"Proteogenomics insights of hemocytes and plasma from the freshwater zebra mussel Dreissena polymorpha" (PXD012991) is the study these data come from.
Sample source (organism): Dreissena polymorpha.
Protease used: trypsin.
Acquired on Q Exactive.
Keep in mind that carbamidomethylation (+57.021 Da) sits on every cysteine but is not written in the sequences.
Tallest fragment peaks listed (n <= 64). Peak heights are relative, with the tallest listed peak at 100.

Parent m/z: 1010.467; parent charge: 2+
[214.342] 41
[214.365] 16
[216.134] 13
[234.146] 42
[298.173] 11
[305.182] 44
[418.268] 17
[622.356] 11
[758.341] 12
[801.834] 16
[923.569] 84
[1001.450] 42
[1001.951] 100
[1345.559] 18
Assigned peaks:
mz,ion
234.15,y2 +SK
305.18,y3 +A
418.27,y4 +L
758.34,b6
1345.56,b12
801.83,b14^2 +QE
216.13,y2-H2O
1001.45,precursor-H2O^2
1001.95,precursor-NH3^2
Sequence: QSRQEEENASGEQELASK, probability 90%
Theoretical neutral mass: 2018.9141 Da | Explained intensity: 65% | Order not shown by the fragments: Q1-E6, E7-E12, Q13-E14, S17-K18